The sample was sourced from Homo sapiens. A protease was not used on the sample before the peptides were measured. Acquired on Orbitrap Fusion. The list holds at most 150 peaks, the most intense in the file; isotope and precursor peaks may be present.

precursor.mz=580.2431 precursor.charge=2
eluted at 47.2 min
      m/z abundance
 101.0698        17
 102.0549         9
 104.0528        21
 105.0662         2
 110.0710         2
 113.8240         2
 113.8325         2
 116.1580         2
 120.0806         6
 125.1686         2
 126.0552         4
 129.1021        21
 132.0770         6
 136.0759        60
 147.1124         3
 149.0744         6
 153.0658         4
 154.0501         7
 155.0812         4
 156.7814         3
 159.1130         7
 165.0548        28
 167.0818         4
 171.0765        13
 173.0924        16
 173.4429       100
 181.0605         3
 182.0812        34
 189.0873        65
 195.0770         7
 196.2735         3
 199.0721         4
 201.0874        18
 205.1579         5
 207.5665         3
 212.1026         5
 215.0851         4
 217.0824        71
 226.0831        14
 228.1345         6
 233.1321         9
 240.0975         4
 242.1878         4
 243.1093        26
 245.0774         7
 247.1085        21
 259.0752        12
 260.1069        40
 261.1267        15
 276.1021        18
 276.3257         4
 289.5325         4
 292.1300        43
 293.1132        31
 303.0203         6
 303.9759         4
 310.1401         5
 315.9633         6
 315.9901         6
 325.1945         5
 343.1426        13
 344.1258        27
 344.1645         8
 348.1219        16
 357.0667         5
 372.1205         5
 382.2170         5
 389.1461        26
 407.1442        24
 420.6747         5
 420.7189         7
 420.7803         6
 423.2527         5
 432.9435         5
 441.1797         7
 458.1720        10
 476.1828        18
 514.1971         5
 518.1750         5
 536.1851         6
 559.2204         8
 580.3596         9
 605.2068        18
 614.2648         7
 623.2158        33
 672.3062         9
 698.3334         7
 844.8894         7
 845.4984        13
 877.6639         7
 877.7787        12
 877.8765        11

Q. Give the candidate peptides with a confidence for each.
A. SEMQM[Oxidation]INQY
Conf.: 99%
Other possibilities: nothing close

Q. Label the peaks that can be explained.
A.
| m/z | ion |
|---|---|
| 182.0812 | y1 +Y |
| 310.1401 | y2 +Q |
| 217.0824 | b2 +SE |
| 348.1219 | b3 +M |
| 476.1828 | b4 +Q |
| 623.2158 | b5 +M[Oxidation] |
| 292.1300 | y2-H2O |
| 293.1132 | y2-NH3 |
| 199.0721 | b2-H2O |
| 458.1720 | b4-H2O |
| 559.2204 | b5-CH4SO |
| 605.2068 | b5-H2O |
| 672.3062 | b6-CH4SO |
| 189.0873 | a2 |
| 389.1461 | internal-EMQ |
| 407.1442 | internal-MQM[Oxidation] |
| 536.1851 | internal-EMQM[Oxidation] |
| 101.0698 | imm Q |
| 102.0549 | imm E |
| 104.0528 | imm M |
| 136.0759 | imm Y |

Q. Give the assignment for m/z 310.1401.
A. Assignment for m/z 310.1401: y2, i.e. the last 2 residues (QY), charge 1+.

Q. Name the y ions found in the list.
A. y1 and y2.